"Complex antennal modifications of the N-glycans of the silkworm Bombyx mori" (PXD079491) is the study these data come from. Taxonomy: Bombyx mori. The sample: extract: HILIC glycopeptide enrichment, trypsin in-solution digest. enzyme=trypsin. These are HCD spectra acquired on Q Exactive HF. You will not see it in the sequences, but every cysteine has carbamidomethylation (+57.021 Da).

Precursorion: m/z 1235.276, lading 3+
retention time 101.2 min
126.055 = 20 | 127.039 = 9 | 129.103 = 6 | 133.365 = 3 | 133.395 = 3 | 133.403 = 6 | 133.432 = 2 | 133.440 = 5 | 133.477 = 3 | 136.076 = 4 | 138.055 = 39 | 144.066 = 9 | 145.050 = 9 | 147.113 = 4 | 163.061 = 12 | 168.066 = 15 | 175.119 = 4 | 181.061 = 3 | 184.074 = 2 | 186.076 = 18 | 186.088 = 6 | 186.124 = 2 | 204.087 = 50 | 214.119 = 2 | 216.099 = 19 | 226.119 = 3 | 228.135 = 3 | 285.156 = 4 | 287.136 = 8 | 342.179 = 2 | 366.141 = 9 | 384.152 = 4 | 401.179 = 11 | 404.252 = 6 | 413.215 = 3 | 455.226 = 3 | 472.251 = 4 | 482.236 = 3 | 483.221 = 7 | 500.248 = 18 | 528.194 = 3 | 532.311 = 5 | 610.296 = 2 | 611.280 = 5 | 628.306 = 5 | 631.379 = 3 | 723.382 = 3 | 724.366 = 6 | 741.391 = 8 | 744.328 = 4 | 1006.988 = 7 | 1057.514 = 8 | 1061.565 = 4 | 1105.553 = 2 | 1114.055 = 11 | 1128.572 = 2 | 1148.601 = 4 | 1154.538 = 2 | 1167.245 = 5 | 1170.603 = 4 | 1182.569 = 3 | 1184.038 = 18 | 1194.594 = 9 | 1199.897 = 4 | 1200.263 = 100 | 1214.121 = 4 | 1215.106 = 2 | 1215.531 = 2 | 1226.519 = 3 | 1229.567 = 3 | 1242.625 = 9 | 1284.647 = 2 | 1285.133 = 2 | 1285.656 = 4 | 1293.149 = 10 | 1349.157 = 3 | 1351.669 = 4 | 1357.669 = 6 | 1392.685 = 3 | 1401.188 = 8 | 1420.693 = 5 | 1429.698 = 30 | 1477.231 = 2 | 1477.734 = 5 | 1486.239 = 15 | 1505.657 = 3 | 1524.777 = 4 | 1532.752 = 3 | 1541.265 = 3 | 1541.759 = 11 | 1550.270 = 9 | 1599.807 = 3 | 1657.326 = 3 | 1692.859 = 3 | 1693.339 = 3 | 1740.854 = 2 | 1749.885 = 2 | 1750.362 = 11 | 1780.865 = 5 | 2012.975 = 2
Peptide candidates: unassigned
Measured neutral mass: 3702.806 Da